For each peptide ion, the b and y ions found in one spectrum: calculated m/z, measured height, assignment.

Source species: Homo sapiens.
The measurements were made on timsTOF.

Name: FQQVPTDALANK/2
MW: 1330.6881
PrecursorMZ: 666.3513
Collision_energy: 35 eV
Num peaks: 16
261.16 14 y2
276.13 19 b2
332.19 11 y3
404.19 47 b3
445.28 11 y4
503.26 18 b4
516.31 12 y5
631.34 8 y6
701.36 10 b6
732.39 8 y7
816.39 11 b7
829.44 100 y8
887.43 6 b8
928.51 11 y9
1000.51 7 b9
1056.57 19 y10

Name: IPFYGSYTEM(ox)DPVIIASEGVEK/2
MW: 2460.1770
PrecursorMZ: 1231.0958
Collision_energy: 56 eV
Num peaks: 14
276.16 100 y2
358.21 31 b3
375.22 56 y3
521.28 49 b4
561.29 49 y5
648.32 83 y6
719.36 30 y7
828.39 67 b7
832.44 69 y8
945.53 56 y9
1044.59 20 y10
1058.48 44 b9
1141.65 71 y11
1320.55 42 b11

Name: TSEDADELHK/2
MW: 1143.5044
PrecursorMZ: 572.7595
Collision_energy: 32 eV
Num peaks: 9
189.09 100 b2
284.17 84 y2
397.26 29 y3
433.16 57 b4
526.30 46 y4
641.33 83 y5
712.36 8 y6
827.39 7 y7
956.43 16 y8

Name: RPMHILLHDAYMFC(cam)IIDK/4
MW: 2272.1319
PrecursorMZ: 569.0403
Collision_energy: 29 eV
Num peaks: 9
385.20 45 b3
488.31 71 y4
499.79 100 b8^2+
557.30 68 b9^2+
592.82 86 b10^2+
635.34 56 b5
648.34 45 y5
795.41 30 y6
926.45 27 y7

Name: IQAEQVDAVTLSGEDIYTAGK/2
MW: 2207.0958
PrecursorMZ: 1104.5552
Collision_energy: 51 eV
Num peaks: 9
442.23 67 b4
539.28 43 y5
570.29 48 b5
669.36 90 b6
767.39 95 y7
953.46 53 y9
954.49 49 b9
1040.49 73 y10
1254.62 100 y12

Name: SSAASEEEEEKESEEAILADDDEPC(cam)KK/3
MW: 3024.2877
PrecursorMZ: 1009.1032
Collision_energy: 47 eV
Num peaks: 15
446.20 48 y7^2+
532.29 15 y4
533.22 65 b6
595.77 91 y10^2+
661.33 83 y5
761.80 45 b14^2+
826.33 49 b15^2+
861.84 86 b16^2+
891.39 42 y7
1006.41 47 y8
1010.45 55 b19^2+
1077.45 15 y9
1190.54 100 y10
1247.04 63 y21^2+
1426.12 48 y25^2+

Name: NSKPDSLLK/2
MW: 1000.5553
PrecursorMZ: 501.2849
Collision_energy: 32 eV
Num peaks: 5
460.31 27 y4
629.29 18 b6
672.39 100 y6
800.49 24 y7
887.52 20 y8

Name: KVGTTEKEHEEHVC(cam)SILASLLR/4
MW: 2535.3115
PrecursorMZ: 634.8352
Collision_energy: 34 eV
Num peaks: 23
487.29 26 b5
488.32 67 y4
559.36 67 y5
566.33 46 y10^2+
570.29 18 b10^2+
634.81 29 b11^2+
634.86 22 y11^2+
672.44 100 y6
703.34 73 b12^2+
744.43 30 b7
752.87 29 b13^2+
763.90 37 y13^2+
785.52 44 y7
832.43 42 y14^2+
872.56 17 y8
876.40 37 b15^2+
896.95 33 y15^2+
961.00 29 y16^2+
1025.52 30 y17^2+
1032.59 45 y9
1131.66 15 y10
1268.61 36 b11
1268.71 7 y11

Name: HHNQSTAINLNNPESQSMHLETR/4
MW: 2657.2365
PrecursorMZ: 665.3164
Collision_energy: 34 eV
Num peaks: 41
259.12 35 b4^2+
276.17 29 y2
302.63 55 b5^2+
328.18 25 y5^2+
388.68 28 b7^2+
389.17 45 b3
405.21 20 y3
445.22 9 b8^2+
501.25 20 y8^2+
502.24 46 b9^2+
517.23 13 b4
518.29 24 y4
544.76 32 y9^2+
558.78 27 b10^2+
604.26 46 b5
609.28 48 y10^2+
655.35 27 y5
657.81 100 y11^2+
705.31 25 b6
714.83 40 y12^2+
771.85 27 y13^2+
776.34 53 b7
786.39 26 y6
828.39 26 y14^2+
829.39 15 b15^2+
873.42 59 y7
885.42 18 y15^2+
889.43 20 b8
941.96 24 y16^2+
977.48 36 y17^2+
1001.48 10 y8
1002.45 18 b18^2+
1003.47 21 b9
1071.52 19 y19^2+
1088.52 27 y9
1116.55 18 b10
1217.56 19 y10
1230.60 13 b11
1314.61 29 y11
1428.65 10 y12
1542.70 13 y13

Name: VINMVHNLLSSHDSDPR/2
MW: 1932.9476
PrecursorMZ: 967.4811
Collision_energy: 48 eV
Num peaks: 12
272.17 100 y2
327.20 73 b3
474.23 76 y4
694.37 84 b6
808.41 54 b7
813.35 63 y7
900.38 58 y8
921.50 88 b8
1013.46 46 y9
1121.61 49 b10
1240.59 61 y11
1662.79 38 b15

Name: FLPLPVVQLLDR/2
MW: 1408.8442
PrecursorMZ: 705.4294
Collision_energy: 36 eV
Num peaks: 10
358.21 72 b3
403.23 32 y3
471.30 87 b4
516.31 69 y4
644.37 23 y5
743.44 100 y6
842.51 64 y7
939.56 81 y8
1052.65 51 y9
1149.70 85 y10

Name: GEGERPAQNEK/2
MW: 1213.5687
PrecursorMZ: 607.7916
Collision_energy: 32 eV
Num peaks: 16
187.07 30 b2
276.16 48 y2
373.14 11 b4
390.20 42 y3
518.26 15 y4
529.24 60 b5
589.29 20 y5
626.29 24 b6
686.35 58 y6
697.33 52 b7
825.38 99 b8
842.45 18 y7
939.43 100 b9
971.49 18 y8
1028.51 11 y9
1068.47 45 b10